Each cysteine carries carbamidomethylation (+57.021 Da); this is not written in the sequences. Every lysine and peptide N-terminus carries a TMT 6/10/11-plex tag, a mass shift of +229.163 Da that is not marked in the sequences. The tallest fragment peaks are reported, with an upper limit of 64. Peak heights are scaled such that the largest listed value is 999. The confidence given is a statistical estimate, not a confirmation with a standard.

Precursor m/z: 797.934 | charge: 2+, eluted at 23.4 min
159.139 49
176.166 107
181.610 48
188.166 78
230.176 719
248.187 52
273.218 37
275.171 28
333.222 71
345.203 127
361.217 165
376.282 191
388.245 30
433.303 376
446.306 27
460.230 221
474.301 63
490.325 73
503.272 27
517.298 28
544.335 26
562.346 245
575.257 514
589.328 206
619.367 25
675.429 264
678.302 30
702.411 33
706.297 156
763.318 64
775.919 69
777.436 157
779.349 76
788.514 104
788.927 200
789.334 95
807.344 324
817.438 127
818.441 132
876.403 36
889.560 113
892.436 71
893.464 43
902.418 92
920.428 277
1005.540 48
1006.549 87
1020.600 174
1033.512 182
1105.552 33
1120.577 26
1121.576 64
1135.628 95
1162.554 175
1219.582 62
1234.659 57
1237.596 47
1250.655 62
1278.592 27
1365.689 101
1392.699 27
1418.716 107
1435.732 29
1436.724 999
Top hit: DDDMTIIEGK (99%)
Molecular formula: C62[13C]8H117N13[15N]2O24S; Intensity explained: 51%; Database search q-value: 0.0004; Specificity: one end was not made by the enzyme
Fragment assignments: 345.20: b1, 376.28: y1, 433.30: y2, 460.23: b2, 544.34: y3-18, 562.35: y3, 575.26: b3, 675.43: y4, 678.30: a4, 706.30: b4, 779.35: a5, 788.51: y5, 788.93: precursor-18(2+), 789.33: b5-18, 807.34: b5, 889.56: y6, 892.44: a6, 902.42: b6-18, 920.43: b6, 1020.60: y7, 1033.51: b7, 1135.63: y8, 1162.55: b8, 1219.58: b9, 1250.66: y9

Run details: The sample derives from Escherichia coli. The sample: strain: DH5-alpha; material: cell lysate digest; medium: LB broth. The peptides come from proteins digested with trypsin. Instrument used: Orbitrap Fusion. Fragmentation used: HCD.